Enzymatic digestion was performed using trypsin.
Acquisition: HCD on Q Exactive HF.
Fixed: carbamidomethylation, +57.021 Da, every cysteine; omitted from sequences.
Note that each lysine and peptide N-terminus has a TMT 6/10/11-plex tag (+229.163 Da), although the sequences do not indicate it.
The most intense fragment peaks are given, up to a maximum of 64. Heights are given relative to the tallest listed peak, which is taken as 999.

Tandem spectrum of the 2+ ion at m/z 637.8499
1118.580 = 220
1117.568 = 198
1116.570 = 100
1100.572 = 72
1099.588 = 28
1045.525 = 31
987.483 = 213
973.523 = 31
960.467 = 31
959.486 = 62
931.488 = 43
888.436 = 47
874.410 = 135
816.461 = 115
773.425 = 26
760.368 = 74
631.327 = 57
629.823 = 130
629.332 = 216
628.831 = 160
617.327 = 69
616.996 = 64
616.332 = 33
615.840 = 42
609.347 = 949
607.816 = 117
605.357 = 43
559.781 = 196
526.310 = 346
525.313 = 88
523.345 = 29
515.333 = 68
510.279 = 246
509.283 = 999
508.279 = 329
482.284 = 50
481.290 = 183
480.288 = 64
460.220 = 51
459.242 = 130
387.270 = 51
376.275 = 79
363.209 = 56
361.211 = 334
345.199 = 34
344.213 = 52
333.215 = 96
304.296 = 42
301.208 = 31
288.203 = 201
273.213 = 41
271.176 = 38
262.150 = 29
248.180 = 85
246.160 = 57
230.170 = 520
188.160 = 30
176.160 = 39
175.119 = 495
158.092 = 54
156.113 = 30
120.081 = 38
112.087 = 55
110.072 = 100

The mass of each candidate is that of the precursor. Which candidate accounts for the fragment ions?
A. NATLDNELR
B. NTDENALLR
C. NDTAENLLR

(C)

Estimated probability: 99%
Interpreted peaks:
ion	m/z
imm R-NH3	112.087
y1-NH3	158.092
y1	175.119
tag ion	230.170
y2-NH3	271.176
y2	288.203
b1	344.213
b2	459.242
y4	515.333
precursor-NH3++	629.332
b4	631.327
b5	760.368
y7	816.461
b6	874.410
y8	931.488
b7	987.483
b8	1100.572